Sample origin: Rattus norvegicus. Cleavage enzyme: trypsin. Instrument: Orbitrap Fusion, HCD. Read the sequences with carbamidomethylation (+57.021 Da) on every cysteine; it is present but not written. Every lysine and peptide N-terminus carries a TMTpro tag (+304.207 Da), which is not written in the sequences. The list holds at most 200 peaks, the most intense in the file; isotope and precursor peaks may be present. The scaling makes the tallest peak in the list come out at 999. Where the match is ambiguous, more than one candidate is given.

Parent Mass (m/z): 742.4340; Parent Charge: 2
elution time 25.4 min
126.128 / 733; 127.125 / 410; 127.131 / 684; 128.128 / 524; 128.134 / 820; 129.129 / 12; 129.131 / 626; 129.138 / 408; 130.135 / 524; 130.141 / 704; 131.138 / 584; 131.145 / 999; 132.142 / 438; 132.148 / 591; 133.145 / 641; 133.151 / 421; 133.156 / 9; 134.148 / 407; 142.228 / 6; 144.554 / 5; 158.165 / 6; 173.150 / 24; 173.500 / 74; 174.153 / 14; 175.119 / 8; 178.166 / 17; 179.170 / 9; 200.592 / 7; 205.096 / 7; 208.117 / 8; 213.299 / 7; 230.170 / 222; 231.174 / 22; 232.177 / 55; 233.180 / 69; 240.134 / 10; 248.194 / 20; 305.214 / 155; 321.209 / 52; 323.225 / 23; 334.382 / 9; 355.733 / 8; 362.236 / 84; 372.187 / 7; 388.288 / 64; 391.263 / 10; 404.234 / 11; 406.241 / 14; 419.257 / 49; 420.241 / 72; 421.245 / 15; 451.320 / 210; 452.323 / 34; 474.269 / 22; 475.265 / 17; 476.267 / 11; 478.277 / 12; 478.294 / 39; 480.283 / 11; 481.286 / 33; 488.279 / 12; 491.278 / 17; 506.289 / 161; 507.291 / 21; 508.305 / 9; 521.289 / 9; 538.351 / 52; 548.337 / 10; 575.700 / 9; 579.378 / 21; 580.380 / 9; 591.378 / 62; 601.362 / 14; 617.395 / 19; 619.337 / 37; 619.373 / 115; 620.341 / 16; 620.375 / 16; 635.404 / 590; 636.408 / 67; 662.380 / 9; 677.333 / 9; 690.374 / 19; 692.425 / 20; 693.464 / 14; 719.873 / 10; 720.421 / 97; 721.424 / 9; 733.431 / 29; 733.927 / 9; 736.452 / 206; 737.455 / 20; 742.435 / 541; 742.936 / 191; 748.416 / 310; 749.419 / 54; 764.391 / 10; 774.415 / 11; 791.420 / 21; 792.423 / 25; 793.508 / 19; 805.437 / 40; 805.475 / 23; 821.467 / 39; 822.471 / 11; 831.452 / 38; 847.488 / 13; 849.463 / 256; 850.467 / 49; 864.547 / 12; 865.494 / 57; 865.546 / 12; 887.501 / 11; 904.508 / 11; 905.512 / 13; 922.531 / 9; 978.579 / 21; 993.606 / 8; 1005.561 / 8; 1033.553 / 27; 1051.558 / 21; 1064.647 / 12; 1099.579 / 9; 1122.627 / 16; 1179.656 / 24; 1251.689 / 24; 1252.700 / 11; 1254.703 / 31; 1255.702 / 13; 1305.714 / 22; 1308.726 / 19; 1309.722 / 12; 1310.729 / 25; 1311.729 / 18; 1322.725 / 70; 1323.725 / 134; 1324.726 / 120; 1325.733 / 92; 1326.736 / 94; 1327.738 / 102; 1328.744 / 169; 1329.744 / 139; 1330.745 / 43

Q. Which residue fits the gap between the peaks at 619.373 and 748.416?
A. A gap of 129.043 fits glutamate (E), residue mass 129.043.

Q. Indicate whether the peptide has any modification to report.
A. No.

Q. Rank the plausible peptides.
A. GGSLETPSK, probability 0.99

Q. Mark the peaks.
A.
* 131.145 = reporter
* 128.134 = reporter
* 126.128 = reporter
* 130.141 = reporter
* 127.131 = reporter
* 133.145 = reporter
* 129.131 = reporter
* 132.148 = reporter
* 635.404 = y3
* 131.138 = reporter
* 742.435 = p 2+
* 128.128 = reporter
* 130.135 = reporter
* 132.142 = reporter
* 133.151 = reporter
* 127.125 = reporter
* 129.138 = reporter
* 134.148 = reporter
* 748.416 = b5
* 849.463 = b6
* 451.320 = y1
* 736.452 = y4
* 742.936 = p 2+ M+1
* 506.289 = b3
* 305.214 = cleaved tag
* 619.373 = b4
* 720.421 = a5
* 362.236 = b1
* 636.408 = y3 M+1
* 591.378 = a4
* 865.494 = y5
* 749.419 = b5 M+1
* 538.351 = y2
* 850.467 = b6 M+1
* 419.257 = b2
* 821.467 = a6
* 478.294 = a3
* 831.452 = b6-H2O
* 452.323 = y1 M+1
* 733.431 = p-H2O 2+
* 1033.553 = b8
* 507.291 = b3 M+1
* 978.579 = y6
* 737.455 = y4 M+1
* 617.395 = y3-H2O
* 620.375 = b4 M+1
* 1122.627 = y8
* 601.362 = b4-H2O
* 847.488 = y5-H2O
* 488.279 = b3-H2O
* 129.129 = reporter
* 822.471 = a6 M+1
* 391.263 = a2
* 133.156 = reporter
* 733.927 = p-H2O 2+ M+1
* 721.424 = a5 M+1

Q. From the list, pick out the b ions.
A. b1, b2, b3, b4, b5, b6 and b8.